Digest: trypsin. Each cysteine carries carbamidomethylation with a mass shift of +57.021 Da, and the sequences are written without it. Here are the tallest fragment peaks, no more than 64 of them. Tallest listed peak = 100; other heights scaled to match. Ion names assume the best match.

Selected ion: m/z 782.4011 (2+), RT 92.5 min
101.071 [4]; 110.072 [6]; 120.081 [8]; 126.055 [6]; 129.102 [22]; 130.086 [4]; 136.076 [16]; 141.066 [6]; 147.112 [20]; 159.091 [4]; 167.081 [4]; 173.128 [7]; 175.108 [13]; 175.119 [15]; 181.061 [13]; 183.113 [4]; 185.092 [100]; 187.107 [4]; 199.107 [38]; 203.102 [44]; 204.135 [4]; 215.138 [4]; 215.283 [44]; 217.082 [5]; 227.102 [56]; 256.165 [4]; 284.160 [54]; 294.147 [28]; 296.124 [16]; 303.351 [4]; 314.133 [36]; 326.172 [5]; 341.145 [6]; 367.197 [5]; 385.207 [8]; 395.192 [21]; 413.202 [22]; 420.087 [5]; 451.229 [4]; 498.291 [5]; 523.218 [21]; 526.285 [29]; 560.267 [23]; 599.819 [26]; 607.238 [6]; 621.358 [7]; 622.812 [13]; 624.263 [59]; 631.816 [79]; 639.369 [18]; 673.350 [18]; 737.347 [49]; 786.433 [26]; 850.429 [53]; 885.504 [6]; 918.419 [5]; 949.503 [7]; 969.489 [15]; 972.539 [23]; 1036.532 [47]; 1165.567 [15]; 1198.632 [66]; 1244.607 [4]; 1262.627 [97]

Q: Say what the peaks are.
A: 147.112: y1, 294.147: y2, 523.218: y4, 624.263: y5, 737.347: y6, 850.429: y7, 949.503: y8, 1036.532: y9, 1165.567: y10, 1262.627: y11, 631.816: y11^2, 203.102: b2, 129.102: y1-H2O, 130.086: y1-NH3, 560.267: y5-CH4SO, 607.238: y5-NH3, 673.350: y6-CH4SO, 786.433: y7-CH4SO, 885.504: y8-CH4SO, 972.539: y9-CH4SO, 1198.632: y11-CH4SO, 1244.607: y11-H2O, 599.819: y11-CH4SO^2, 622.812: y11-H2O^2, 185.092: b2-H2O, 284.160: b3-H2O, 175.108: a2, 187.107: int(SV), 199.107: int(PE-CO), 215.138: int(IT), 217.082: int(ES), 227.102: int(PE), 296.124: int(PES-H2O), 314.133: int(PES), 326.172: int(VPE), 413.202: int(VPES), 526.285: int(PESVL), 639.369: int(PESVLI)

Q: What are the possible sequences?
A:
1. TTVPESVLITNDM(+15.99)K	99%

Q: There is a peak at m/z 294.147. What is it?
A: m/z 294.147 = y2; the last 2 residues (MK), charge 1+.

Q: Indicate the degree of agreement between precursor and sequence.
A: The error is +0.9 ppm relative to the theoretical m/z of 782.4004.